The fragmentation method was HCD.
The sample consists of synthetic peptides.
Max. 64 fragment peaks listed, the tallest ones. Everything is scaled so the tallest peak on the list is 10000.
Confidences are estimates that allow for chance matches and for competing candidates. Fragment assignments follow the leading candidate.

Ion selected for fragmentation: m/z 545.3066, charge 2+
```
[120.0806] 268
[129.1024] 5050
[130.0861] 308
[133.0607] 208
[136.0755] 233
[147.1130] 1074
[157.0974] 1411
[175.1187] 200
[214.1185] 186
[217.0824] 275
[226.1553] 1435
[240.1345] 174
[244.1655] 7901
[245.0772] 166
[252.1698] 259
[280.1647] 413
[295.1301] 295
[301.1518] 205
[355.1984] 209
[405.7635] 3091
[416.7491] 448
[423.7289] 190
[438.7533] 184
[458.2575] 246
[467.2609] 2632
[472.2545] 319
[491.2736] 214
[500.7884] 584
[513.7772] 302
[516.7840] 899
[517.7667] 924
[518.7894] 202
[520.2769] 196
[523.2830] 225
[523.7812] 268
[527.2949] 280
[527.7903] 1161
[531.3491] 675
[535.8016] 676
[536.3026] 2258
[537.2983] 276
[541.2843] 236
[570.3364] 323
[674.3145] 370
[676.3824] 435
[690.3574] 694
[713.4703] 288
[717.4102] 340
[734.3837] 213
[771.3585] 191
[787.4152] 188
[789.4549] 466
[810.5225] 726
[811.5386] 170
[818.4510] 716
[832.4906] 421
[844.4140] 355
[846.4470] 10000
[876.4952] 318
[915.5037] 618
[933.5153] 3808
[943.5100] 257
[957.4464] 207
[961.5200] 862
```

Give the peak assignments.
147.1130: y1+, 244.1655: y2+, 520.2769: y4+, 676.3824: y5+, 789.4549: y6+, 876.4952: y7+, 438.7533: y7++, 933.5153: y8+, 467.2609: y8++, 157.0974: b2+, 214.1185: b3+, 301.1518: b4+, 570.3364: b6+, 717.4102: b7+, 846.4470: b8+, 423.7289: b8++, 943.5100: b9+, 472.2545: b9++, 130.0861: y1-NH3+, 226.1553: y2-H2O+, 355.1984: y3-H2O+, 915.5037: y8-H2O+, 458.2575: y8-H2O++, 129.1024: a2+, 818.4510: a8+, 536.3026: parent-H2O++, 120.0806: imm F

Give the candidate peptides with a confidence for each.
1. GVGSLRFEPK (confident, 99%)